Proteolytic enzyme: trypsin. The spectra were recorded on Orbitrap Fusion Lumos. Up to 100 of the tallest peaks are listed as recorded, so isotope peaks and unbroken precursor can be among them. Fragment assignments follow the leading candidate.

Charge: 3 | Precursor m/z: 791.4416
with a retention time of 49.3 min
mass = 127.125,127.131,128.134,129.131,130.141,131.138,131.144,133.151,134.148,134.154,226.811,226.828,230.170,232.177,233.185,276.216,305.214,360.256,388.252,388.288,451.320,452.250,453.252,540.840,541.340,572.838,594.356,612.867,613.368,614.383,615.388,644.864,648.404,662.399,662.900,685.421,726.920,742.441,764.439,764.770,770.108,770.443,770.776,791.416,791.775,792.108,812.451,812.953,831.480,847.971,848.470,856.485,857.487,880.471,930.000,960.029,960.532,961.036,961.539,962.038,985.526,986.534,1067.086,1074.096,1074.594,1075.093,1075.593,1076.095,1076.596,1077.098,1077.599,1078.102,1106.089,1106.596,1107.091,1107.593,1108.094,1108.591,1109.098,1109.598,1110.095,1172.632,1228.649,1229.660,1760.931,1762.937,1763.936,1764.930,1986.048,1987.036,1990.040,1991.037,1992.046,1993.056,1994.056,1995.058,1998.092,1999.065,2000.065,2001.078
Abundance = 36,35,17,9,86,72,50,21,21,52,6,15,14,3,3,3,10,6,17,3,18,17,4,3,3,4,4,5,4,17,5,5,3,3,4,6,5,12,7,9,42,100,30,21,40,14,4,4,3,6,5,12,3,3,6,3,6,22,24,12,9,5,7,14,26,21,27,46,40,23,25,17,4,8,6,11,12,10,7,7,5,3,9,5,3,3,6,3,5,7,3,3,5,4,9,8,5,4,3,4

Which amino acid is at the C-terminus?
K, that is, lysine.

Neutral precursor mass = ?
A neutral mass of 2371.303 Da follows from (m/z − 1.00728) × 3.

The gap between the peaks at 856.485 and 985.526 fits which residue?
Subtraction gives 129.041, which matches the residue mass of glutamate (E) (129.043).

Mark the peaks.
451.320 (y1 +K(tmtpro)); 614.383 (y2 +Y); 685.421 (y3 +A); 742.441 (y4 +G); 856.485 (y5 +N); 985.526 (y6 +E); 1228.649 (y9 +GSV); 961.036 (y12++ +PYK(tmtpro)); 452.250 (b1 +(tmtpro)-M(ox)); 572.838 (b4++ +PYK(tmtpro)); 644.864 (b6++ +GS); 770.108 (precursor-CH4SO+++); 305.214 (cleaved tag); 127.125 (reporter); 127.131 (reporter); 128.134 (reporter); 129.131 (reporter); 130.141 (reporter); 131.138 (reporter); 131.144 (reporter); 133.151 (reporter); 134.148 (reporter); 134.154 (reporter); 453.252 (b1 isotope); 615.388 (y2 isotope); 770.443 (precursor-CH4SO+++ isotope); 770.776 (precursor-CH4SO+++ 2nd isotope); 857.487 (y5 isotope); 961.539 (y12++ isotope); 962.038 (y12++ 2nd isotope); 986.534 (y6 isotope); 1229.660 (y9 isotope)

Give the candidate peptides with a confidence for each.
(tmtpro)-M(ox)PYK(tmtpro)GSVENGAYK(tmtpro)
P(correct): 99%

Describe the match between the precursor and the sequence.
Theory gives m/z 791.4415; the error is then +0.1 ppm.

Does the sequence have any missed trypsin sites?
The missed-cleavage count is 1, with no cut after K4.

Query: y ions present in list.
y1, y2, y3, y4, y5, y6, y9 and y12.

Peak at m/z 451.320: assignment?
The ion y1 accounts for m/z 451.320: the last residue (K), charge 1+.